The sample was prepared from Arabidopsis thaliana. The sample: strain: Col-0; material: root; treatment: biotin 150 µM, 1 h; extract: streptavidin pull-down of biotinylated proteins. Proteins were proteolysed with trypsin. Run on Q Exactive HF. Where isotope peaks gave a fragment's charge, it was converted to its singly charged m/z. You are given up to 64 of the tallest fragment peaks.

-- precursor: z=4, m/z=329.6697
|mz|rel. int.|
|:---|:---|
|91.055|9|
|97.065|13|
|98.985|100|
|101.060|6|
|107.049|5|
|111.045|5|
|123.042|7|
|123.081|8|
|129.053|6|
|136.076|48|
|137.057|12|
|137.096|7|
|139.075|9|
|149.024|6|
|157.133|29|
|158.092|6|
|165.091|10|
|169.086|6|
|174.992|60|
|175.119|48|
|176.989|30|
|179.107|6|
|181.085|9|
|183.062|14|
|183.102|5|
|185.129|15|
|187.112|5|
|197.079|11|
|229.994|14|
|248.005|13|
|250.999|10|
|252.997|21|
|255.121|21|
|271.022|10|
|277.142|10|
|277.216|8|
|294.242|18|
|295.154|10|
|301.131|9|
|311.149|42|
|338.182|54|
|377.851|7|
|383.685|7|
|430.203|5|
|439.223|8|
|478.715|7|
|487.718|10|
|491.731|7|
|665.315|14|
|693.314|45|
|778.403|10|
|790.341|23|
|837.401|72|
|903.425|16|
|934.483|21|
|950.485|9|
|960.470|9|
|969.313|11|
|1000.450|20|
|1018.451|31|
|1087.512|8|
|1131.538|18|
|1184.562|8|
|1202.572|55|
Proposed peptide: LALDLEIATYR plus a calcium ion in place of two protons (+37.947 Da), site not determined
Confidence: 80%
Not ruled out: LALDIEIATYR with a calcium ion in place of two protons (+37.947 Da) (unlocalised) - 5%
Ions assigned (best match):
175.119: y1 +R
338.182: y2 +Y
790.341: y6
903.425: y7 +L
1018.451: y8 +D
1131.538: y9 +L
1202.572: y10 +A
185.129: b2 +LA
693.314: b6
158.092: y1-NH3
1000.450: y8-H2O
1184.562: y10-H2O
960.470: b9-H2O
157.133: a2
665.315: a6
439.223: precursor+++
136.076: imm Y